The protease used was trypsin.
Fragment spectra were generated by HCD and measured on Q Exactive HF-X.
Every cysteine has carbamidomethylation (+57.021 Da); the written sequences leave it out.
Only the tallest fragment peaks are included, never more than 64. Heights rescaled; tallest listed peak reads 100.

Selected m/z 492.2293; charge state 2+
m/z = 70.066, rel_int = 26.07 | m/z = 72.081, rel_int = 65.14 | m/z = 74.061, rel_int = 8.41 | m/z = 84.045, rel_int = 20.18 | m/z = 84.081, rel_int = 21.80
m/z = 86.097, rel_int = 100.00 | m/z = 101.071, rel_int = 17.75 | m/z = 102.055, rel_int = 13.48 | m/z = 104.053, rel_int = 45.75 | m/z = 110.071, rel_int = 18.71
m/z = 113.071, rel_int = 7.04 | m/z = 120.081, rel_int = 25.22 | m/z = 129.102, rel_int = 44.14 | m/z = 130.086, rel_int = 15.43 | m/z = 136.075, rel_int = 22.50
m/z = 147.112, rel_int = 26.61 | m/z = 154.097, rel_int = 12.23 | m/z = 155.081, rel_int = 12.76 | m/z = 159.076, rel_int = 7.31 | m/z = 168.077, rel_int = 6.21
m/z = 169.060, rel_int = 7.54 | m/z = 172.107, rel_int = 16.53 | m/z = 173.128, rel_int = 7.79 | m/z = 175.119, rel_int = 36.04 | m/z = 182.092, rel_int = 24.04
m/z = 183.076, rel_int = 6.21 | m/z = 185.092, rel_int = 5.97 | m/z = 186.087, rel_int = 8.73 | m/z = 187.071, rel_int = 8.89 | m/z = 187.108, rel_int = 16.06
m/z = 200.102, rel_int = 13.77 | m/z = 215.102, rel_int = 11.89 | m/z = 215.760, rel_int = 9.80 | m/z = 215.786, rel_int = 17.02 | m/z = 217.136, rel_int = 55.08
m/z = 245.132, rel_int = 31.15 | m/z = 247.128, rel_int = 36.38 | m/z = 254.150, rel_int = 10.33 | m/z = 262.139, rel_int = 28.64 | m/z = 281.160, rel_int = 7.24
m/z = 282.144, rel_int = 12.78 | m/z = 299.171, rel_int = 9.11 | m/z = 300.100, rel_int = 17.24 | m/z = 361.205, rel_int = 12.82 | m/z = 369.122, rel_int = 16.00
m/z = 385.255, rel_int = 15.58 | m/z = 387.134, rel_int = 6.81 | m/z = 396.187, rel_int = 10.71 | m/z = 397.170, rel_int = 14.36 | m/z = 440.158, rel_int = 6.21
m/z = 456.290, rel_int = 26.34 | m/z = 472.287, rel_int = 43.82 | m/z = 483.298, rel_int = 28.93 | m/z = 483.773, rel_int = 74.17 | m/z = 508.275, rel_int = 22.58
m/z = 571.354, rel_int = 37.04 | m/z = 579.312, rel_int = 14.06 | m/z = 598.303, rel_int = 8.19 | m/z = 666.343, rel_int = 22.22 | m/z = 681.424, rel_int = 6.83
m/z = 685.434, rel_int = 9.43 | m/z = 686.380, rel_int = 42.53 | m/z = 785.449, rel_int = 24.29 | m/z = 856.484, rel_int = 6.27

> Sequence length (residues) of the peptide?
The peptide has 9 residues.

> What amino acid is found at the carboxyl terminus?
That is lysine (K).

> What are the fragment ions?
147.112 → y_1
262.139 → y_2
361.205 → y_3
508.275 → y_4
579.312 → y_5
666.343 → y_6
187.071 → b_2
129.102 → y_1-H2O
130.086 → y_1-NH3
169.060 → b_2-H2O
300.100 → b_3-H2O
387.134 → b_4-H2O
102.055 → a_1
159.076 → a_2
72.081 → imm V
84.045 → imm E-H2O
84.081 → imm K-NH3
104.053 → imm M
120.081 → imm F

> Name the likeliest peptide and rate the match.
EGMSAFVDK (99%)